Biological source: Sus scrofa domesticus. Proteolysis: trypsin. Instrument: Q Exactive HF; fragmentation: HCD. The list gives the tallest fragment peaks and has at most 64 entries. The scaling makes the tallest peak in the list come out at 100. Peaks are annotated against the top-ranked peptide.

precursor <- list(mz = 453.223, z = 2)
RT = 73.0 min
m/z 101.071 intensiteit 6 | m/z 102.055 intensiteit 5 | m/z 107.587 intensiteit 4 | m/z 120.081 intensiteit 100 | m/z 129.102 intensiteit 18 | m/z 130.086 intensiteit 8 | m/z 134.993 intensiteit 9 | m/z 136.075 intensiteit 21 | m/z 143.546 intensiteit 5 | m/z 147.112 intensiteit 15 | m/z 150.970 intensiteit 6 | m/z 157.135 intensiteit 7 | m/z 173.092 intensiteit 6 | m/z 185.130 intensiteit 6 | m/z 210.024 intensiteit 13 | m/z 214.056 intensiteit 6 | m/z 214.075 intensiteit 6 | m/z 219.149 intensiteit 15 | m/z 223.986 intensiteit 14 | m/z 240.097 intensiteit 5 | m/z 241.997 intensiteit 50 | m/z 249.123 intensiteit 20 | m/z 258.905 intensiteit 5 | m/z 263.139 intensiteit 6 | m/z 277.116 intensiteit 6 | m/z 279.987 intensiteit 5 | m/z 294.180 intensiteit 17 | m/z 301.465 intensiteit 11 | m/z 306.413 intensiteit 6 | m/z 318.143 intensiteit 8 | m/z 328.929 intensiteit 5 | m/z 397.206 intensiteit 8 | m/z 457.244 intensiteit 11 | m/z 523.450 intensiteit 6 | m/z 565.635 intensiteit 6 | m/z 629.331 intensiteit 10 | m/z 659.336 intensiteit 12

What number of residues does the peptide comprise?
The peptide has 7 residues.

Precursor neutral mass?
A neutral mass of 904.431 Da follows from (m/z − 1.00728) × 2.

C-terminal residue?
Lysine [K].

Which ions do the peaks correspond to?
147.11	y1
294.18	y2
457.24	y3
629.33	y5
277.12	b2
129.10	y1-18
130.09	y1-17
249.12	a2
173.09	AT internal
102.06	imm(E)
120.08	imm(F)
136.08	imm(Y)

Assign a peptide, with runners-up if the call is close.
{"FEATYFK": "95%"}

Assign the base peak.
That peak, m/z 120.081, is imm(F): the immonium ion of phenylalanine.

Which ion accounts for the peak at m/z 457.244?
The peak at m/z 457.244 comes from y3, that is, the last 3 residues (YFK), charge 1+.